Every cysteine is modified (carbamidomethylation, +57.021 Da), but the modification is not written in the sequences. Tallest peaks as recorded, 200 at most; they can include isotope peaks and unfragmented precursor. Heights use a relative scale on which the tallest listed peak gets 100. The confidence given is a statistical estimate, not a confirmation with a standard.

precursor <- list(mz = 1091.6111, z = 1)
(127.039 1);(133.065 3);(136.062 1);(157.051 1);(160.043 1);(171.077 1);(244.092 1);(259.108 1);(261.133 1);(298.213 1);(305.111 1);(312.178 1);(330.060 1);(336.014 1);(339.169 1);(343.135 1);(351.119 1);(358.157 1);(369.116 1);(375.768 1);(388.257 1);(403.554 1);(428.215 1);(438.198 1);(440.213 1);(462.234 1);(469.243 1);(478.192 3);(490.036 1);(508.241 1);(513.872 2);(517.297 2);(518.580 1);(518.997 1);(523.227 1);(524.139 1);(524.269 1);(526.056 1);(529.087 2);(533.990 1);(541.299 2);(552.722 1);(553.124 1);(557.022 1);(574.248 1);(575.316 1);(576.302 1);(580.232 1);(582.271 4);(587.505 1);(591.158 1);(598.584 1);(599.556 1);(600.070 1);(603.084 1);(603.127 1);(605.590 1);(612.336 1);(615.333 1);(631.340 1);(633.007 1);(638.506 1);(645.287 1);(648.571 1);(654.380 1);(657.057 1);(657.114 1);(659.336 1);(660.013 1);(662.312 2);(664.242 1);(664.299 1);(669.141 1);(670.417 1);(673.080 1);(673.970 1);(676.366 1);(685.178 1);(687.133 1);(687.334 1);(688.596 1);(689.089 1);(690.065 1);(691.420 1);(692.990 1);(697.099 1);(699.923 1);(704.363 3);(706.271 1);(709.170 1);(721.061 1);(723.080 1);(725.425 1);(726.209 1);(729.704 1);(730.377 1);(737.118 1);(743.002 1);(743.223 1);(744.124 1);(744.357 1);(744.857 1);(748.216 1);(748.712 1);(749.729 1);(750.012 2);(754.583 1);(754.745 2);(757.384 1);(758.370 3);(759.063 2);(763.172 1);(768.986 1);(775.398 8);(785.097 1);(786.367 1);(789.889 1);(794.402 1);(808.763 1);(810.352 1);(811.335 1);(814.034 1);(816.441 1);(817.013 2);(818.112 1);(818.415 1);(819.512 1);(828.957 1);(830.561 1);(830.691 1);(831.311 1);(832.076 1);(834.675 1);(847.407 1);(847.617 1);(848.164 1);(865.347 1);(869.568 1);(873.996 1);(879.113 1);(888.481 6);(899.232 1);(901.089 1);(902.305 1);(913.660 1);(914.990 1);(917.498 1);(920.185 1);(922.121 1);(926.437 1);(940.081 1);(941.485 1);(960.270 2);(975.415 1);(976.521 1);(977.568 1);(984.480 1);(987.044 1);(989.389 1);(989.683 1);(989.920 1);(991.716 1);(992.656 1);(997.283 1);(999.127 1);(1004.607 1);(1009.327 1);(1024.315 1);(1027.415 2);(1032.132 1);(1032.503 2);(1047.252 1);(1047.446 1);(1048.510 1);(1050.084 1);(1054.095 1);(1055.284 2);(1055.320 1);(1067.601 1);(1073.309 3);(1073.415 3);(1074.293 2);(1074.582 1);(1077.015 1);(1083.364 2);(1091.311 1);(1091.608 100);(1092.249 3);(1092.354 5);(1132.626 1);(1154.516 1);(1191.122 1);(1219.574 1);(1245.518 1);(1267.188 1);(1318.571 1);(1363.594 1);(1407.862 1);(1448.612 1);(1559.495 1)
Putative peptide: ALIYNEALKG (almost certain)
Protein's organism: Homo sapiens | Residues whose order the peaks leave open: A1-I3, K9-G10
Assignments: 1091.608: p | 775.398: b7 | 888.481: b8 | 704.363: b6 | 758.370: b7-NH3 | 517.297: y5 | 298.213: b3 | 575.316: b5 | 757.384: b7-H2O | 631.340: y6 | 794.402: y7 | 388.257: y4 | 687.334: b6-NH3 | 1074.582: p-NH3 | 676.366: a6

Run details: Origin (species): Homo sapiens. The sample: strain: A375; material: melanoma cells; genotype: wild type; extract: MHC class I immunopeptides (mild acid elution); method: Orbitrap Astral, data dependent acquisition. Note that the peptides were measured with no protease digestion. The experiment used HCD for fragmentation.